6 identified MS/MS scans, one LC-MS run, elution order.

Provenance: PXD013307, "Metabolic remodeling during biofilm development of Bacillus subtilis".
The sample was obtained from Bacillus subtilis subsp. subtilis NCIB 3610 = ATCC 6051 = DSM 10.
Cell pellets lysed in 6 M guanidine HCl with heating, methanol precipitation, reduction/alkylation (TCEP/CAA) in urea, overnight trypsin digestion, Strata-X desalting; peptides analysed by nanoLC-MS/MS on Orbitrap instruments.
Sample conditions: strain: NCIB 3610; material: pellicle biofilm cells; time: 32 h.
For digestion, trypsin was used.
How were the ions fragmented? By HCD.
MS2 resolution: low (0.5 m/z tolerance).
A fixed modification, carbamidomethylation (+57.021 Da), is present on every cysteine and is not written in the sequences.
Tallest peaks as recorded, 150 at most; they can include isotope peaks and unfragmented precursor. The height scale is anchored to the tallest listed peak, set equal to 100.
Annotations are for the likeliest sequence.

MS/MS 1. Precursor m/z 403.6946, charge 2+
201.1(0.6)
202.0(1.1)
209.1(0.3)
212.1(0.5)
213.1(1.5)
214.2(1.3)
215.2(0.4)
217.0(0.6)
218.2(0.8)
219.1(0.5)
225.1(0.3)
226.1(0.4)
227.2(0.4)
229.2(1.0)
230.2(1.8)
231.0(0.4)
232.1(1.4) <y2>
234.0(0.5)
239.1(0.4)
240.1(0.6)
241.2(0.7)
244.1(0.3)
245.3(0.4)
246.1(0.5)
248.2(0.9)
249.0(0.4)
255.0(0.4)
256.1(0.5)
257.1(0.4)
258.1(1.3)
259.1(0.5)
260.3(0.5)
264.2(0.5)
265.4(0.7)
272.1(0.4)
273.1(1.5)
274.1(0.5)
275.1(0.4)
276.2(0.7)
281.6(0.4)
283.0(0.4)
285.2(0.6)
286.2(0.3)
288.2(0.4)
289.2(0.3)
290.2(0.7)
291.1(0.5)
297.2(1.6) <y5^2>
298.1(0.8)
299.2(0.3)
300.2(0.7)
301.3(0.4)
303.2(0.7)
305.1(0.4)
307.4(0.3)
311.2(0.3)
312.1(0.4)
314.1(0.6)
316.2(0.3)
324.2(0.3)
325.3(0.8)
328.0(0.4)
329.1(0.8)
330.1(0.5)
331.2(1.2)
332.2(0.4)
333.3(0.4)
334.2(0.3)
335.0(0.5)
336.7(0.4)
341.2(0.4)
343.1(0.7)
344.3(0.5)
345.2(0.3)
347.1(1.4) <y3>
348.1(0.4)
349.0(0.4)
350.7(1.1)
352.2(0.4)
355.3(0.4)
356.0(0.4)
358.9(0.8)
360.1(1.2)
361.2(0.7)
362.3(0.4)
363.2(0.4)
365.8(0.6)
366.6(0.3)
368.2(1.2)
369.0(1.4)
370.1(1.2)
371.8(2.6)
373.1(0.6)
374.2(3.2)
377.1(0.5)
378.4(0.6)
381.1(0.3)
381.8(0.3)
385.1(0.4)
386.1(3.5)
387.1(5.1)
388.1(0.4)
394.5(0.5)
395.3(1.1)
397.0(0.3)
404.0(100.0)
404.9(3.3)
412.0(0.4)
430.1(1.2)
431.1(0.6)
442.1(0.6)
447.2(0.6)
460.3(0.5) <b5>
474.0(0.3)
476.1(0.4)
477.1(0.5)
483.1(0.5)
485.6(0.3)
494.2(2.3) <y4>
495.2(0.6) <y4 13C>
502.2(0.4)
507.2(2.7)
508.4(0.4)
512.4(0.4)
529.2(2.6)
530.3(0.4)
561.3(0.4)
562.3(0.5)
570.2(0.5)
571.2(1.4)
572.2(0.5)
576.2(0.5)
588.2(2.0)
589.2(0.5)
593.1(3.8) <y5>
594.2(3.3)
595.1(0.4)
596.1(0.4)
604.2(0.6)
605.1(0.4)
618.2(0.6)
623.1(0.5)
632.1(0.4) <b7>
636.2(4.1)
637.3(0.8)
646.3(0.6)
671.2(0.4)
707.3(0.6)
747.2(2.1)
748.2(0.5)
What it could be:
1. GGVVM[Oxidation]DGR [very likely]
Intensity explained: 5% | Precursor neutral mass: 805.375 Da | Stretches of unproven order: G1-V3

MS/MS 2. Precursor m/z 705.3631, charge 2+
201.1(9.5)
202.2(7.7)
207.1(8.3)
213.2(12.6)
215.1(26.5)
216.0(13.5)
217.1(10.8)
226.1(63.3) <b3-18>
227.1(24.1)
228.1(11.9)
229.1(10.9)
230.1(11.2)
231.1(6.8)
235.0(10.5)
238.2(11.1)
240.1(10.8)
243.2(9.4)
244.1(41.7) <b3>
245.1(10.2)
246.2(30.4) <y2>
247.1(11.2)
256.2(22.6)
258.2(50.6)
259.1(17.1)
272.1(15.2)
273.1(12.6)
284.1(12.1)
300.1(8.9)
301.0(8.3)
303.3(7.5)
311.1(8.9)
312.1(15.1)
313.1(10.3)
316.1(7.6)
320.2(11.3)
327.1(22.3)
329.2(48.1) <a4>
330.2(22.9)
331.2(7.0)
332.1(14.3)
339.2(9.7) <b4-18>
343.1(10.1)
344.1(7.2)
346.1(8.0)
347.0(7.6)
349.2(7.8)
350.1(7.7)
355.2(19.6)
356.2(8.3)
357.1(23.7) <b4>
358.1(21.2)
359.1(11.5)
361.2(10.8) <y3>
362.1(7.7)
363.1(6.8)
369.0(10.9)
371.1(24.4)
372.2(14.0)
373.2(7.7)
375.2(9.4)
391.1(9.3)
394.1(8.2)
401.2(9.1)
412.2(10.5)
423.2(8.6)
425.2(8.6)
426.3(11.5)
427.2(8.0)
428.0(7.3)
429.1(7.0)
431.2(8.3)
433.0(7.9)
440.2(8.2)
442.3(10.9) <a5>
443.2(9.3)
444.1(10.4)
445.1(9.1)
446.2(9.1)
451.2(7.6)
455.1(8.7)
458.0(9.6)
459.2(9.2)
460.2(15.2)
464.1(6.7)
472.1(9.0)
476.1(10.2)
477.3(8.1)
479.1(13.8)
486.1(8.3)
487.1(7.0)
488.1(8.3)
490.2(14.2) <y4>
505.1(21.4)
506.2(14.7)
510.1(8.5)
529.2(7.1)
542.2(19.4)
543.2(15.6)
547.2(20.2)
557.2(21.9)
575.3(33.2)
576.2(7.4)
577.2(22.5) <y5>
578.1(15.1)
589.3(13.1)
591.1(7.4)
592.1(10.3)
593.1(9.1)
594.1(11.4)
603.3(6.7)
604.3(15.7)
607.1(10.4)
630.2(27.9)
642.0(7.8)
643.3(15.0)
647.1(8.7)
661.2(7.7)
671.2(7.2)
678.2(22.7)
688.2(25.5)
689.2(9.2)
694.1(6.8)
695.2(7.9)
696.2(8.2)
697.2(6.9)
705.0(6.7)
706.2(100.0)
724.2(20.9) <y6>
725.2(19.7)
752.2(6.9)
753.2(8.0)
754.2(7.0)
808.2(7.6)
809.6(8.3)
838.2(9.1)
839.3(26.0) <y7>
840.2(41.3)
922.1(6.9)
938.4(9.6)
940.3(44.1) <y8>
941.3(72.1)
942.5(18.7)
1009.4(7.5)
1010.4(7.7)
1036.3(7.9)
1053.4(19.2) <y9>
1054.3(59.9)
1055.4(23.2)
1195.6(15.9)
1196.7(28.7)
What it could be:
1. VSGLLTDFSEDVK [near certain]
Intensity explained: 17% | Precursor neutral mass: 1408.712 Da | Stretches of unproven order: V1-G3, V12-K13

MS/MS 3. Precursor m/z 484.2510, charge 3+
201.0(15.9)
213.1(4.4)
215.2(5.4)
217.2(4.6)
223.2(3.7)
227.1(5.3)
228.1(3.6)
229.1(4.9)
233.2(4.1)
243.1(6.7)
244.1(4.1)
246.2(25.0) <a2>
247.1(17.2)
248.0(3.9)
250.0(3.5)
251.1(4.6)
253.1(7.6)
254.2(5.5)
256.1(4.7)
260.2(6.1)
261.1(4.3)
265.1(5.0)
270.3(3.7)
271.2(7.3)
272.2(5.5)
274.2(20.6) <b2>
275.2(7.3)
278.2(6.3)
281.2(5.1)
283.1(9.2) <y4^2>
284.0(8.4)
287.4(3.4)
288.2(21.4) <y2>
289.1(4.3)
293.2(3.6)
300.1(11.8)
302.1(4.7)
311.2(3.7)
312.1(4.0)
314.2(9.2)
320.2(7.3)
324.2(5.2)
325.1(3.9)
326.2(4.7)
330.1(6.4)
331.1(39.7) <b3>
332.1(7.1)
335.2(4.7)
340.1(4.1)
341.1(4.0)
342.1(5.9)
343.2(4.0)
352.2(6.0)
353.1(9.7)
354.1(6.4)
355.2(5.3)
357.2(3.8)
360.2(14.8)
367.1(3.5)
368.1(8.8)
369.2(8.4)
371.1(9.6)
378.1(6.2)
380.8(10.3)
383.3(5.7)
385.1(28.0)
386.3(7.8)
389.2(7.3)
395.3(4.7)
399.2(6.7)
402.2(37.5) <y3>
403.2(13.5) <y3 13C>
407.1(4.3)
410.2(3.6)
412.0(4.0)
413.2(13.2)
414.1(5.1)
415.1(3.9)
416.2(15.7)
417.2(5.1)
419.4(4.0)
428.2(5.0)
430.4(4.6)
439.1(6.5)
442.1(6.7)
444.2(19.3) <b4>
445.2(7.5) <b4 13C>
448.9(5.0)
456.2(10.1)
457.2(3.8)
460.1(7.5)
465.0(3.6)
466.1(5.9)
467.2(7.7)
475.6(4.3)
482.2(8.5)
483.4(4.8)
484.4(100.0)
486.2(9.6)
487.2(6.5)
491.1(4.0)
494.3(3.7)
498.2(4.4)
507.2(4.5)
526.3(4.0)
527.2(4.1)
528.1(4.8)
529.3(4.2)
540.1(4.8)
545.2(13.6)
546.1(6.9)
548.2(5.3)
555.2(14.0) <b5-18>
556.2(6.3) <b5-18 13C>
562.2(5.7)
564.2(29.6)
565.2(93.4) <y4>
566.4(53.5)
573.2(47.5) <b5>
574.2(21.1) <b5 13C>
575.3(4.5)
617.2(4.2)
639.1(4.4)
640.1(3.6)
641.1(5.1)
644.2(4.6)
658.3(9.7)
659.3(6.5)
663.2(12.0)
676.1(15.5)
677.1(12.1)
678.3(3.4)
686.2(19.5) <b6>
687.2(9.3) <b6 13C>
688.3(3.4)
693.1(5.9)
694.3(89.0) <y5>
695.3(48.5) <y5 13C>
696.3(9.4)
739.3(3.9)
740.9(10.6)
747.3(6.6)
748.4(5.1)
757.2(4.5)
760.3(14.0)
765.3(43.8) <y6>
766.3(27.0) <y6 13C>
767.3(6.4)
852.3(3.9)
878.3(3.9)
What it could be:
1. CLGLELAEYNIR [near certain]
Intensity explained: 38% | Precursor neutral mass: 1449.731 Da | Stretches of unproven order: C1-L2, I11-R12

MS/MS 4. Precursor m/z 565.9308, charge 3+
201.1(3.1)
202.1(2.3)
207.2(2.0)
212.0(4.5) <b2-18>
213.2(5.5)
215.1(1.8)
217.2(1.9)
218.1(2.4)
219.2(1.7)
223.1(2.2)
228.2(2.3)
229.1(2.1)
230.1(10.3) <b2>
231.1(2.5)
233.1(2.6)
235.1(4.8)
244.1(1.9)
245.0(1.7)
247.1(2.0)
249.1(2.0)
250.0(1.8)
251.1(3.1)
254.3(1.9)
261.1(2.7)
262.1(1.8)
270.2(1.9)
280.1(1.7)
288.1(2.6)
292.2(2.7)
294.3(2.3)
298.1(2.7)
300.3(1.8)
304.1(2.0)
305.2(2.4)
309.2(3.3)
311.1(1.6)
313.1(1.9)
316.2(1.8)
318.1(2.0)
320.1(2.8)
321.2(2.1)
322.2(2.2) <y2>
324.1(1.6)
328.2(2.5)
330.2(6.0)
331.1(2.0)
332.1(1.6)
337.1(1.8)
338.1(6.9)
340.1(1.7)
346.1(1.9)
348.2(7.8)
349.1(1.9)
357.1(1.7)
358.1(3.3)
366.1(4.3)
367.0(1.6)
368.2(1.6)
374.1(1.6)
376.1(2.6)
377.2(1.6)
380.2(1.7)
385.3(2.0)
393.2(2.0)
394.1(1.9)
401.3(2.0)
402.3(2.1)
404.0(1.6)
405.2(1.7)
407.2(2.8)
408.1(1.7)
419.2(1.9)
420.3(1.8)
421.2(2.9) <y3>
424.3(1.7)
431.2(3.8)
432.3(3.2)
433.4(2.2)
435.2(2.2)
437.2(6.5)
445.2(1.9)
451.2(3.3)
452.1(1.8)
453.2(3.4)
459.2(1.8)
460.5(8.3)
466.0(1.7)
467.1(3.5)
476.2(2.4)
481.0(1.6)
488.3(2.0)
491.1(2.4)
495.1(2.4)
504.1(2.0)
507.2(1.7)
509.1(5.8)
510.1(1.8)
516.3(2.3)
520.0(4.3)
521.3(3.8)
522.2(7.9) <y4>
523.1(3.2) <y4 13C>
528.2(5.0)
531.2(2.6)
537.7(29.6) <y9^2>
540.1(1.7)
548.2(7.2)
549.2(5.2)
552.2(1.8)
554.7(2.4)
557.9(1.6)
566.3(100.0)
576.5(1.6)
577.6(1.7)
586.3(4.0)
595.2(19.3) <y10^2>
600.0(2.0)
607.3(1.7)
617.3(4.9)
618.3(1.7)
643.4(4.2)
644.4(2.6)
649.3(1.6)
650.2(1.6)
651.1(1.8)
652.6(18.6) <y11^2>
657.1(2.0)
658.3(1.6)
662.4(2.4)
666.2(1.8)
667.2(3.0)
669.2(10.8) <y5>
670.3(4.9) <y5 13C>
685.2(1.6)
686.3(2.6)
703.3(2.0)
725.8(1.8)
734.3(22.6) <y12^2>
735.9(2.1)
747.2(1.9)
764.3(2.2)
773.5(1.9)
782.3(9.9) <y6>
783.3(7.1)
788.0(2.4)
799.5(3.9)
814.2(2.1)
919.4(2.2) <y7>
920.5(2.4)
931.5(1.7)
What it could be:
1. DNYDDGPHLFTVFR [near certain]
Intensity explained: 25% | Precursor neutral mass: 1694.771 Da | Stretches of unproven order: D1-N2, G6-P7, F13-R14

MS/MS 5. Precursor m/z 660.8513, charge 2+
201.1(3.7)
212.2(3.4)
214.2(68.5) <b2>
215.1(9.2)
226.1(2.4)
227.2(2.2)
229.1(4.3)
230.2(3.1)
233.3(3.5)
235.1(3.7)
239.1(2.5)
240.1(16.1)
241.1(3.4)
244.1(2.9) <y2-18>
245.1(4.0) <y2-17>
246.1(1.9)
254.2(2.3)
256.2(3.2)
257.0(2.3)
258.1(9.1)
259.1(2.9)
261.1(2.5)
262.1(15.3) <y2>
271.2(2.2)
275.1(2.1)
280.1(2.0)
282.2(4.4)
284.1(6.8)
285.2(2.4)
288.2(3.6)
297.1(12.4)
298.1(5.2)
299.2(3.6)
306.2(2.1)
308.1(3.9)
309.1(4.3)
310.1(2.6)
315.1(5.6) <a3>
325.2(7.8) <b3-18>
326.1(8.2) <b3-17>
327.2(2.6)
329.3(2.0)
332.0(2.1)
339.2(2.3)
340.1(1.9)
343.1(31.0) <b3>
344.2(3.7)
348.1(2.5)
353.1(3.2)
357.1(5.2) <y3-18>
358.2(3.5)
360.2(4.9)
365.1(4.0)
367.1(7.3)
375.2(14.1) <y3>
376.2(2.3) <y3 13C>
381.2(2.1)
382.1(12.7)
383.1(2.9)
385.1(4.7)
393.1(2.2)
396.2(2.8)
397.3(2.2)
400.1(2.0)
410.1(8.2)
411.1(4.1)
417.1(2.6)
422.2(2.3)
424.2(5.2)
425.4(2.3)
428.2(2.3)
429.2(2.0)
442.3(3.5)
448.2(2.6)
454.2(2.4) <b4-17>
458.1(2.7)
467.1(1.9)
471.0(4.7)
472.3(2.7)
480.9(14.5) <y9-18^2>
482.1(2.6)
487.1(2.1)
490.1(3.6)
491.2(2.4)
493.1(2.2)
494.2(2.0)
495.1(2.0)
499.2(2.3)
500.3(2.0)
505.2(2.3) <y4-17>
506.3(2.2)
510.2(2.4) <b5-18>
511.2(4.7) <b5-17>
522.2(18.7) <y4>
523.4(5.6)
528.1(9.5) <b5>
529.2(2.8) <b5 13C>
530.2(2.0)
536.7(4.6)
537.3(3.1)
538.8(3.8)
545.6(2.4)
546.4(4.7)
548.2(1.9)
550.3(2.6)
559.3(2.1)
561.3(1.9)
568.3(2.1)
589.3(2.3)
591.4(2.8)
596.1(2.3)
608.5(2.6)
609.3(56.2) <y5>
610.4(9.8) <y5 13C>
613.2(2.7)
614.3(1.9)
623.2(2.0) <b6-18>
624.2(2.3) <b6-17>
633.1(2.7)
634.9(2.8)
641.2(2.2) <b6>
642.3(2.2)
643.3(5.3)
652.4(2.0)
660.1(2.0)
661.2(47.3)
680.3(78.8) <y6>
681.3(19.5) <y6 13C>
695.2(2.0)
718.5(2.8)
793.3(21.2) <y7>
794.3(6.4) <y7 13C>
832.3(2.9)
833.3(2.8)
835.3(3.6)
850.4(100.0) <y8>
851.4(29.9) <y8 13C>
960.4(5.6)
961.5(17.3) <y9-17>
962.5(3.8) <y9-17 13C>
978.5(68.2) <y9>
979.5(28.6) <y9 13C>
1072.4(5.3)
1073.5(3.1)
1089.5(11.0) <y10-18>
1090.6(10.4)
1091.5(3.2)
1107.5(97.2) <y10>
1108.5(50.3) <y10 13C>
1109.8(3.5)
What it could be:
1. NVEQGLASFLSR [near certain]
Intensity explained: 65% | Precursor neutral mass: 1319.688 Da | Stretches of unproven order: N1-V2, S11-R12

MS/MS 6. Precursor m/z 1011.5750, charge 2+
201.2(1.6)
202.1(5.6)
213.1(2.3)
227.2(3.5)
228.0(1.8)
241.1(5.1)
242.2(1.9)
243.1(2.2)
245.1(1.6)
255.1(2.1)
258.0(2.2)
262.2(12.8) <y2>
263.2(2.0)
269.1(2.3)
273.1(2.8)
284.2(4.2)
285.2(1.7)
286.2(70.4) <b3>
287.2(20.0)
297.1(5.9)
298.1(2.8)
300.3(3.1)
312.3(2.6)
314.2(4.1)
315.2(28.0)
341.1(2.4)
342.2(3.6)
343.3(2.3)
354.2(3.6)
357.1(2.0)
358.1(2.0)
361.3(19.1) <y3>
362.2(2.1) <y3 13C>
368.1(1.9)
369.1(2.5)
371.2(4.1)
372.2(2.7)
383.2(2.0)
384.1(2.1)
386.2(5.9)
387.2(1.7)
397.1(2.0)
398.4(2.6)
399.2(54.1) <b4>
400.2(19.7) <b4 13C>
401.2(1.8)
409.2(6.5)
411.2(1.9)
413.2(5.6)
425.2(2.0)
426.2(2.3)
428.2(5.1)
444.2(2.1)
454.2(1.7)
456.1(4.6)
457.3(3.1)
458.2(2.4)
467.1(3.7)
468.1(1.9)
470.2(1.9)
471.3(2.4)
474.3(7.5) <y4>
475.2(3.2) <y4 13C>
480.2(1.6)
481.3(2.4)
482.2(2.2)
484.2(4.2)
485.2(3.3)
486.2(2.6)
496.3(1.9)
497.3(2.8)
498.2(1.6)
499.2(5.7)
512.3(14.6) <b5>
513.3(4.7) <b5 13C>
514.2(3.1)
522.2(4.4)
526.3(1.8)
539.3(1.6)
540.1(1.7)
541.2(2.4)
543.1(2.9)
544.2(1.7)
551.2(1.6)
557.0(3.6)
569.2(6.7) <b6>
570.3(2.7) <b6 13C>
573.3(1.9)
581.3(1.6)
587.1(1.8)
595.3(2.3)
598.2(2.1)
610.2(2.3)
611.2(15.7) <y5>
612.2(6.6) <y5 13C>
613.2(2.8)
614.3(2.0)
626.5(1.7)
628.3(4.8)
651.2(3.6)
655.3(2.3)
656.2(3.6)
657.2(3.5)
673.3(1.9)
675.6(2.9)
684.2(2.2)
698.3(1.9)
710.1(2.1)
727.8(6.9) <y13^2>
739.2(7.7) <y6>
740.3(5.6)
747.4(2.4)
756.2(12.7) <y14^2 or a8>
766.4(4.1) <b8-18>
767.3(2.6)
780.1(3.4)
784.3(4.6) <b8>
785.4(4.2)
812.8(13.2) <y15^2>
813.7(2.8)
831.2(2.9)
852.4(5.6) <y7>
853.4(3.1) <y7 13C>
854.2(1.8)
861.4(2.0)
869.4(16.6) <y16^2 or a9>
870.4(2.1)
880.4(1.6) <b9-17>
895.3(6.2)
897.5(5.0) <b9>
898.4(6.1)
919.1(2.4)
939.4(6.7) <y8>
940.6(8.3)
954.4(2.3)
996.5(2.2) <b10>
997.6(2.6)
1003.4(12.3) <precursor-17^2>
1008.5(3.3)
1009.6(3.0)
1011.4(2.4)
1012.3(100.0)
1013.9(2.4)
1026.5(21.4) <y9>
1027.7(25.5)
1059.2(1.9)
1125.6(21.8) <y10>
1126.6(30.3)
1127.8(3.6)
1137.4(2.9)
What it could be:
1. DAVLIGSQIVSSLQHIVSR [near certain]
Intensity explained: 42% | Precursor neutral mass: 2021.135 Da | Stretches of unproven order: D1-V3, S7-Q8, S18-R19